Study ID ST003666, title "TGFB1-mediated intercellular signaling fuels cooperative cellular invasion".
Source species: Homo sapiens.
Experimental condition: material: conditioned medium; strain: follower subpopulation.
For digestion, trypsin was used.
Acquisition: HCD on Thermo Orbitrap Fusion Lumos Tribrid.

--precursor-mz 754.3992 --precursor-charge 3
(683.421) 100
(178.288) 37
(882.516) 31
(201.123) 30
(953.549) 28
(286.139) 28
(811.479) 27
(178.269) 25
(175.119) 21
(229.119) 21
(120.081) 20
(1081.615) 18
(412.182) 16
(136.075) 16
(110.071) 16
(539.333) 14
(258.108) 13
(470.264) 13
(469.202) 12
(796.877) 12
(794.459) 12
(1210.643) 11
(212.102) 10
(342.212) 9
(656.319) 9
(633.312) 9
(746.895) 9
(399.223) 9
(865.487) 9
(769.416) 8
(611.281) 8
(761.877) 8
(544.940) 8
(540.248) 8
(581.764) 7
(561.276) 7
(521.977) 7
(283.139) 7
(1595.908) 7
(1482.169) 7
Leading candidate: DLGLAADLPGGAEGAAAQPQAVLR
P(correct): 0.99
Mods: none
Elemental formula: C97H161N29O33
Calculated mass: 2260.1812 Da
Precursor error: -2.4 ppm
Measured neutral mass: 2260.176 Da
Order not shown by the fragments: D1-L2, A6-D7, P9-A12, G14-A15, P19-L23
Fragment ions:
* 175.119 = y1+
* 683.421 = y6+
* 342.212 = y6++
* 811.479 = y7+
* 882.516 = y8+
* 953.549 = y9+
* 1081.615 = y11+
* 1210.643 = y12+
* 746.895 = y16++
* 229.119 = b2+
* 286.139 = b3+
* 399.223 = b4+
* 470.264 = b5+
* 656.319 = b7+
* 769.416 = b8+
* 794.459 = y7-NH3+
* 865.487 = y8-NH3+
* 201.123 = a2+
* 212.102 = internal PGG
* 258.108 = internal AAD
* 283.139 = internal PGGA
* 412.182 = internal PGGAE
* 469.202 = internal PGGAEG